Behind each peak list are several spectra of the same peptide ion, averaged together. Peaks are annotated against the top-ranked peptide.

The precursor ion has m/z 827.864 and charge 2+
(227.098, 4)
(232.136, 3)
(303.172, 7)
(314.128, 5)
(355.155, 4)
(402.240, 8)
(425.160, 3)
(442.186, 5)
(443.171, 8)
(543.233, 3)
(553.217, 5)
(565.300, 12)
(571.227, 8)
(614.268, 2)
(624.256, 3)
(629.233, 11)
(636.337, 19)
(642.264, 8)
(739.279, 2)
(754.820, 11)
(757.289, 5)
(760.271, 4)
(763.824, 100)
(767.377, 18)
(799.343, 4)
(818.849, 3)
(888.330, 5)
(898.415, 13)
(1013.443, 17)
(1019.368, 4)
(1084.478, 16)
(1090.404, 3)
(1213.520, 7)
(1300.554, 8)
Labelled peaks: 232.136: y2 +GR, 303.172: y3 +A, 402.240: y4 +V, 565.300: y5 +Y, 636.337: y6 +A, 767.377: y7 +M, 898.415: y8 +M, 1013.443: y9 +D, 1084.478: y10 +A, 1213.520: y11 +E, 1300.554: y12 +S, 763.824: y14 2+ +PE, 799.343: y15 2+ +A, 355.155: b4, 442.186: b5 +S, 571.227: b6 +E, 642.264: b7 +A, 757.289: b8 +D, 888.330: b9 +M, 1019.368: b10 +M, 1090.404: b11 +A, 754.820: y14-H2O 2+, 553.217: b6-H2O, 624.256: b7-H2O, 739.279: b8-H2O, 543.233: a6, 614.268: a7, 818.849: p-H2O 2+, 227.098: internal PE, 314.128: internal PES, 443.171: internal PESE, 629.233: internal PESEAD
Best match: GAPESEADMMAYVAGR (high, 99%)
Calculated monoisotopic mass: 1653.7127 Da
Explained intensity: 98%
Order taken from the database: P3-E4, G15-R16

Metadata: organism=Zea mays. Fragmented using CID.